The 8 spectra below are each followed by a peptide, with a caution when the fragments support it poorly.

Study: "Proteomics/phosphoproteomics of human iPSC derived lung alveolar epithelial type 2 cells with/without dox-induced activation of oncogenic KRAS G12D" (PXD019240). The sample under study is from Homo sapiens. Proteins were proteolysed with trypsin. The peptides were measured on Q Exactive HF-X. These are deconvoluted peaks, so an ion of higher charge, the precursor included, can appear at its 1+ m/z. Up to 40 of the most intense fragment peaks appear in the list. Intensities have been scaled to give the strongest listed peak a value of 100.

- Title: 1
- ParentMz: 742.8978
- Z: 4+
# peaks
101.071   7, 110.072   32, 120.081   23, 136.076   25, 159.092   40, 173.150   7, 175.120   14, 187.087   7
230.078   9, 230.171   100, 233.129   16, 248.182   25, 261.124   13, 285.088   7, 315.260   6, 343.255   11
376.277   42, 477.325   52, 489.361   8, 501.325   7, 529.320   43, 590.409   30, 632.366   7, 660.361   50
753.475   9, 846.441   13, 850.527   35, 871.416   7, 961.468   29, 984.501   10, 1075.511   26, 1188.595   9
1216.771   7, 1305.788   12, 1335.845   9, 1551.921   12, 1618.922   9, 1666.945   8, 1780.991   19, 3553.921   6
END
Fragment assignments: y_1 at 376.277, y_2 at 477.325, y_3 at 590.409, y_4 at 753.475, y_5 at 850.527, y_7 at 1335.845, y_9 at 1551.921, y_10 at 1666.945, y_11 at 1780.991, b_1 at 343.255, b_3 at 529.320, b_4 at 660.361, b_5 at 846.441, b_6 at 961.468, b_7 at 1075.511, b_8 at 1188.595, a_1 at 315.260, a_3 at 501.325, a_4 at 632.366, int. N[+0.9840]N at 230.078, int. PY-CO at 233.129, int. PY at 261.124, imm. Q at 101.071, imm. Y at 136.076, imm. W at 159.092, cleaved tag at 230.171
Proposed peptide: [+229.1629]-LGEMWN[+0.9840]NLNDSEK[+229.1629]QPYITK[+229.1629] (0.95)
Explained intensity: 78% | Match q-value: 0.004 | Order not fixed by the main ion series: G2-E3, S11-E12, K13-Q14

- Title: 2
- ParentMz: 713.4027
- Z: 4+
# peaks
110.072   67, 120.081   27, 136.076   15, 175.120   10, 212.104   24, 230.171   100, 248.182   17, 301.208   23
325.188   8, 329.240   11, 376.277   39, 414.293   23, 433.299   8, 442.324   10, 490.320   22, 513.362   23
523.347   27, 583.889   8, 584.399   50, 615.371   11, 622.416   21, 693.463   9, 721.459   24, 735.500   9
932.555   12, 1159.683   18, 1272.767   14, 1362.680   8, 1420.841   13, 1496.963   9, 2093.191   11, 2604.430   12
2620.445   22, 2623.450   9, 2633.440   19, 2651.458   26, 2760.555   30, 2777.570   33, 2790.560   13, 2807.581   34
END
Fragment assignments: y_1 at 376.277, y_2 at 523.347, y_3 at 622.416, y_4 at 735.500, b_1 at 329.240, b_2 at 442.324, b_3 at 513.362, b_4 at 584.399, b_5 at 721.459, b_7 at 932.555, b_9 at 1159.683, b_10 at 1272.767, a_5 at 693.463, int. PN at 212.104, int. PNL at 325.188, imm. H at 110.072, imm. F at 120.081, cleaved tag at 230.171
Proposed peptide: [+229.1629]-VLAAHPNLNLFAAGHDGGMIVFK[+229.1629] (0.99)
Explained intensity: 57% | Order not fixed by the main ion series: P6-N7, L8-N9, F11-M19

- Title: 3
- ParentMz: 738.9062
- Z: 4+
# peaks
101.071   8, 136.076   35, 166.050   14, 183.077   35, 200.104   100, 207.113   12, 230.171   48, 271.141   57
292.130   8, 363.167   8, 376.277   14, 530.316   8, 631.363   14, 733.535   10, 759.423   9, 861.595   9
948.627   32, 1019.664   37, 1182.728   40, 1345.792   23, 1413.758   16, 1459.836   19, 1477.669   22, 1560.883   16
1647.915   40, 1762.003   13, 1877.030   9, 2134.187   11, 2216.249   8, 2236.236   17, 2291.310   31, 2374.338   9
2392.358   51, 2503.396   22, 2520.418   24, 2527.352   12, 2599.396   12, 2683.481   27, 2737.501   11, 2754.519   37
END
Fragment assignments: y_1 at 376.277, y_2 at 733.535, y_3 at 861.595, y_4 at 948.627, y_5 at 1019.664, y_6 at 1182.728, y_7 at 1345.792, y_8 at 1459.836, y_9 at 1560.883, y_10 at 1647.915, b_2 at 200.104, b_3 at 271.141, y_13-NH3 at 2216.249, y_15-NH3 at 2374.338, b_2-NH3 at 183.077, int. YQ at 292.130, int. QAY at 363.167, int. GK[+229.1629]D at 530.316, int. TGK[+229.1629]D at 631.363, imm. Q at 101.071, imm. Y at 136.076, cleaved tag at 230.171
Proposed peptide: AQAYQTGK[+229.1629]DISTNYYASQK[+229.1629]K[+229.1629] (0.99)
Explained intensity: 62% | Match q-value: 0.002 | Order not fixed by the main ion series: A1-Q2, Y4-I10

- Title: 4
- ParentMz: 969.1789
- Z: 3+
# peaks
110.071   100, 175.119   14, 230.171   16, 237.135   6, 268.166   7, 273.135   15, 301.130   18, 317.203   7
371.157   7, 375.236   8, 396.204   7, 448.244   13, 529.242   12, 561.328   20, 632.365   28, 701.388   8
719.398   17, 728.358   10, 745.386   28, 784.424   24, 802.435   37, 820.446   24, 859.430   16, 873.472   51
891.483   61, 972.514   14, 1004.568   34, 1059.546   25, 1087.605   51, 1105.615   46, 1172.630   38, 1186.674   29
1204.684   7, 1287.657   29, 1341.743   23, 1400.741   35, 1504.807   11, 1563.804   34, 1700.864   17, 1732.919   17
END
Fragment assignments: y_1 at 175.119, y_3 at 375.236, y_7 at 745.386, y_8 at 859.430, y_9 at 972.514, y_10 at 1059.546, y_11 at 1172.630, y_12 at 1287.657, y_13 at 1400.741, y_14 at 1563.804, y_15 at 1700.864, b_1 at 317.203, b_2 at 448.244, b_3 at 561.328, b_4 at 632.365, b_5 at 719.398, b_6 at 820.446, b_7 at 891.483, b_8 at 1004.568, b_9 at 1105.615, b_10 at 1204.684, b_11 at 1341.743, b_12 at 1504.807, b_14 at 1732.919, y_7-NH3 at 728.358, b_5-H2O at 701.388, b_6-H2O at 802.435, b_7-H2O at 873.472, b_9-H2O at 1087.605, b_10-H2O at 1186.674, int. VH at 237.135, int. HY-CO at 273.135, int. HY at 301.130, int. PSGE at 371.157, int. HYLD at 529.242, imm. H at 110.071, cleaved tag at 230.171
Proposed peptide: [+229.1629]-SMIASTAITVHYLDLSLNPSGEVTR as its M+1 isotope (0.90)
Explained intensity: 96% | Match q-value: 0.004 | Order not fixed by the main ion series: P19-E22, V23-T24

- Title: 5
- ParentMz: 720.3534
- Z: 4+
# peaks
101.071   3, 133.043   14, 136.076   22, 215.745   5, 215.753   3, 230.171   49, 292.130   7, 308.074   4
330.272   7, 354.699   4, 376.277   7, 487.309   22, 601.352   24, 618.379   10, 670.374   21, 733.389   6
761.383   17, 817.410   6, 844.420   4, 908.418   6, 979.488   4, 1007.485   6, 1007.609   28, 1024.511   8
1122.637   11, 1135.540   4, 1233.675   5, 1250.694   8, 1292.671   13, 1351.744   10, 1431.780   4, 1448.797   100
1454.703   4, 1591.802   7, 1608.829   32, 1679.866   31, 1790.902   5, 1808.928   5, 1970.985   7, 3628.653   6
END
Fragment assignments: y_1 at 376.277, y_4 at 1007.609, y_5 at 1122.637, y_6 at 1250.694, y_7 at 1351.744, y_8 at 1448.797, y_9 at 1608.829, y_10 at 1679.866, y_12 at 1970.985, b_2 at 487.309, b_3 at 601.352, b_4 at 761.383, b_5 at 908.418, y_6-NH3 at 1233.675, y_8-NH3 at 1431.780, y_9-NH3 at 1591.802, y_11-NH3 at 1790.902, b_5-CH4SO at 844.420, b_6-CH4SO at 1007.485, b_7-CH4SO at 1135.540, a_1 at 330.272, a_4 at 733.389, int. YQ at 292.130, int. C[+57.0215]M[+15.9949] at 308.074, imm. Q at 101.071, imm. C(cam) at 133.043, imm. Y at 136.076, cleaved tag at 230.171
Proposed peptide: K[+229.1629]ENC[+57.0215]M[+15.9949]YQAC[+57.0215]PTQDC[+57.0215]NK[+229.1629]K[+229.1629] (0.50) or [+229.1629]-KENC[+57.0215]M[+15.9949]YQAC[+57.0215]PTQDC[+57.0215]NK[+229.1629]K[+229.1629] (0.50)
These differ only in where the modification sits.

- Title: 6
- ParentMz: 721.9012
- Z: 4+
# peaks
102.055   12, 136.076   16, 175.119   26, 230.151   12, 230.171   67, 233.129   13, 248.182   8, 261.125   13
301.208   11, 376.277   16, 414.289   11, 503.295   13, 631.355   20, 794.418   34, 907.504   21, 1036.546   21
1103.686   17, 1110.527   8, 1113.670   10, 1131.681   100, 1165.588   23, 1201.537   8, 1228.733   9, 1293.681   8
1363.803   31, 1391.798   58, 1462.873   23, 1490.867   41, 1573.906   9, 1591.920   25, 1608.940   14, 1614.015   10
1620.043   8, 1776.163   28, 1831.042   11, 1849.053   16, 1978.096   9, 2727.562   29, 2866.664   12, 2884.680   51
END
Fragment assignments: y_1 at 175.119, y_4 at 503.295, y_5 at 631.355, y_6 at 794.418, y_7 at 907.504, y_8 at 1036.546, y_9 at 1165.588, b_13 at 1849.053, b_14 at 1978.096, b_13-H2O at 1831.042, imm. E at 102.055, imm. Y at 136.076, cleaved tag at 230.171
Proposed peptide: ALSSEGK[+229.1629]PYVTK[+229.1629]EELYQNLTR (0.90)
Explained intensity: 33% | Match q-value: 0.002 | Order not fixed by the main ion series: A1-K12, N18-T20

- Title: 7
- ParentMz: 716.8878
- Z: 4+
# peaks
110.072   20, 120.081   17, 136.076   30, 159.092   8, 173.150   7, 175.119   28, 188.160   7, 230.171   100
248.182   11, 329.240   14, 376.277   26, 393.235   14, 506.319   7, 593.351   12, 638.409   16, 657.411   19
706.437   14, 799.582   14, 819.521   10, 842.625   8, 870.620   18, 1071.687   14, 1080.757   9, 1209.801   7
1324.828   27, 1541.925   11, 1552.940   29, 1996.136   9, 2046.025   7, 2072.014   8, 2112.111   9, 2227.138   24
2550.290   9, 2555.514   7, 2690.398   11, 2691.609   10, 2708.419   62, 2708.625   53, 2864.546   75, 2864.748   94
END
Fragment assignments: y_1 at 376.277, y_3 at 638.409, y_13 at 2046.025, b_1 at 393.235, b_2 at 506.319, b_3 at 593.351, b_4 at 706.437, b_5 at 819.521, b_14 at 2112.111, b_15 at 2227.138, parent at 2864.546, imm. Y at 136.076, cleaved tag at 230.171
Proposed peptide: [+229.1629]-YISLIYTNYEAGK[+229.1629]DDYVK[+229.1629] plus a sodium ion in place of a proton (+21.982 Da), site not determined (0.40)

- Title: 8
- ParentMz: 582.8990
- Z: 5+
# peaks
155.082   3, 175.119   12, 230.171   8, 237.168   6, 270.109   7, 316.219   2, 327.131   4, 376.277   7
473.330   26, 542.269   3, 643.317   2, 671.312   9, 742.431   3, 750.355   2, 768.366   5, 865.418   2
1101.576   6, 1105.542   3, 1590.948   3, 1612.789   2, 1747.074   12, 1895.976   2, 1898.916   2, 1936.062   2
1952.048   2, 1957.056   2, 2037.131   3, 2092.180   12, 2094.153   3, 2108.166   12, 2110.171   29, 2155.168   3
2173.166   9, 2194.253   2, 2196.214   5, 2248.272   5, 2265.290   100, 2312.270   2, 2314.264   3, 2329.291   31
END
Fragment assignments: y_1 at 376.277, y_2 at 473.330, y_2++ at 237.168, y_5 at 742.431, b_4 at 542.269, b_5 at 671.312, b_6 at 768.366, b_7 at 865.418, b_14 at 1612.789, b_17 at 1898.916, b_6-H2O at 750.355, a_5 at 643.317, cleaved tag at 230.171
Proposed peptide: QRQEEPPPGPQRPDQSAAAAGPGDPK[+229.1629] (0.90)
Explained intensity: 22% | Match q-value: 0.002 | Order not fixed by the main ion series: Q1-E4, P8-D14, Q15-A17, A18-G21, P22-D24